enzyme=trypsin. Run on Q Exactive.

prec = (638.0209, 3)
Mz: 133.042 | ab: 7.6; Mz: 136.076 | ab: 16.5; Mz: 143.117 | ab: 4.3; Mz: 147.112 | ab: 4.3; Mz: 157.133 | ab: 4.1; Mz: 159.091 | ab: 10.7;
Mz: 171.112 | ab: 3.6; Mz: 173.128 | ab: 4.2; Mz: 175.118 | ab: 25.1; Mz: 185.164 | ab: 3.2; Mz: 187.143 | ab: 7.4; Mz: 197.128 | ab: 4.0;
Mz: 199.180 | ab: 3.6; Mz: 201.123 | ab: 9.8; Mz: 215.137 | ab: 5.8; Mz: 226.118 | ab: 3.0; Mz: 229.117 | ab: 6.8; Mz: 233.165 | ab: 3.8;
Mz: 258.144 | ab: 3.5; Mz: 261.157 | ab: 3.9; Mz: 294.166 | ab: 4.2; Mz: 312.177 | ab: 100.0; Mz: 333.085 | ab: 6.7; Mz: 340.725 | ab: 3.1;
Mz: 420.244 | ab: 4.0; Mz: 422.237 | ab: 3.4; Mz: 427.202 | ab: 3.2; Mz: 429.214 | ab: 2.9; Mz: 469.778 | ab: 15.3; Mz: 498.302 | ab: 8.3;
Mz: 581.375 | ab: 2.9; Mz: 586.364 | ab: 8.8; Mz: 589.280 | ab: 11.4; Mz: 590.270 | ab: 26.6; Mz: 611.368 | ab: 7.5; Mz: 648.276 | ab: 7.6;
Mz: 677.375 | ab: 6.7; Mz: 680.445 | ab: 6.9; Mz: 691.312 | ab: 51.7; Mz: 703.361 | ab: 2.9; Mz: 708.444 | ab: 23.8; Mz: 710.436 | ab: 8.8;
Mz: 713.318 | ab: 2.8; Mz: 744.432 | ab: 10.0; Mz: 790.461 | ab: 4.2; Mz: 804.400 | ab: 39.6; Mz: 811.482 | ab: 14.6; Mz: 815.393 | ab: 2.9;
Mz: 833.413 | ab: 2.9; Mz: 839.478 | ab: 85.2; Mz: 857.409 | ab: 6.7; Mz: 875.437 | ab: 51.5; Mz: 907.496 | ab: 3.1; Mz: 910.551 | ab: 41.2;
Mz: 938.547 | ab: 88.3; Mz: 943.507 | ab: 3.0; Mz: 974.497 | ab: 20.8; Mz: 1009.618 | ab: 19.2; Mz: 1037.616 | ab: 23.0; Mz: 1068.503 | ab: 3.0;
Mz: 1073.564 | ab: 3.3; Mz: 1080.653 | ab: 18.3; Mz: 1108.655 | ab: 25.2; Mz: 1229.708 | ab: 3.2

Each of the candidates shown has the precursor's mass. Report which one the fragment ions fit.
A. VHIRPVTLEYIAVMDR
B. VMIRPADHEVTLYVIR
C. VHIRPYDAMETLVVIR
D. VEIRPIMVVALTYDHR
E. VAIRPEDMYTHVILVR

Choice D, VEIRPIMVVALTYDHR.

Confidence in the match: 99%
What each peak is:
Y immonium: 136.08
internal-VA-CO: 143.12
internal-VA: 171.11
y1: 175.12
internal-LT-CO: 187.14
internal-LT-H2O: 197.13
a2: 201.12
internal-LT: 215.14
b2: 229.12
y2-H2O: 294.17
y2: 312.18
b7²⁺: 420.24
y3: 427.20
y7-H2O²⁺: 429.21
b8²⁺: 469.78
b4: 498.30
y4: 590.27
b11²⁺: 611.37
a6: 680.45
y5: 691.31
b6: 708.44
y6: 804.40
a7: 811.48
b7: 839.48
y7: 875.44
a8: 910.55
b8: 938.55
y8: 974.50
a9: 1009.62
b9: 1037.62
y9: 1073.56
a10: 1080.65
b10: 1108.66